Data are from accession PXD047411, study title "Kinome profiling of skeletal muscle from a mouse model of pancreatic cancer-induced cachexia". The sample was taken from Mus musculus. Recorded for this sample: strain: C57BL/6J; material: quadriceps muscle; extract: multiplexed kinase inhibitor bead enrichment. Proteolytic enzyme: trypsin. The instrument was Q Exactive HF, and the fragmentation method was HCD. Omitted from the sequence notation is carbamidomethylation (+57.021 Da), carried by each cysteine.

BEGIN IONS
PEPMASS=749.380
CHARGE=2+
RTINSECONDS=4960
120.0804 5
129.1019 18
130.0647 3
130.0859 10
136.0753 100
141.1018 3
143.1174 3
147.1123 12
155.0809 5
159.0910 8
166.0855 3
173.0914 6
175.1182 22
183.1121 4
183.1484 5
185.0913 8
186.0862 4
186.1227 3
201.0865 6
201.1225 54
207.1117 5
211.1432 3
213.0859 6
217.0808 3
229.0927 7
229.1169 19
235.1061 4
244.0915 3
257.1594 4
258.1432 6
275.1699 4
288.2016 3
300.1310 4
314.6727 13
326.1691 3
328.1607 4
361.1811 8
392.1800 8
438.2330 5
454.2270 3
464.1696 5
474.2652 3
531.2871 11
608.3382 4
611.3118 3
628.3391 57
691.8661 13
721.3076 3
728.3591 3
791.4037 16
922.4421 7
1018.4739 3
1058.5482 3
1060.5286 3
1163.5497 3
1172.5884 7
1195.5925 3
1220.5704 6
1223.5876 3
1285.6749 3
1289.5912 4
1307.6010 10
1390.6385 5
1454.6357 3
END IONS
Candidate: DPLNETVVGLYQK with a sodium ion in place of a proton (+21.982 Da) (unlocalised)
Reliability: 0.90
Observed mass: 1496.745 Da
Annotated peaks:
mz,ion
147.1123,y1
275.1699,y2
438.2330,y3
608.3382,y5
1058.5482,y9
1172.5884,y10
1285.6749,y11
691.8661,y12²⁺
213.0859,b2
326.1691,b3
1060.5286,b10
1223.5876,b11
129.1019,y1-H2O
130.0859,y1-NH3
257.1594,y2-H2O
258.1432,y2-NH3
185.0913,a2
1195.5925,a11
136.0753,imm. Y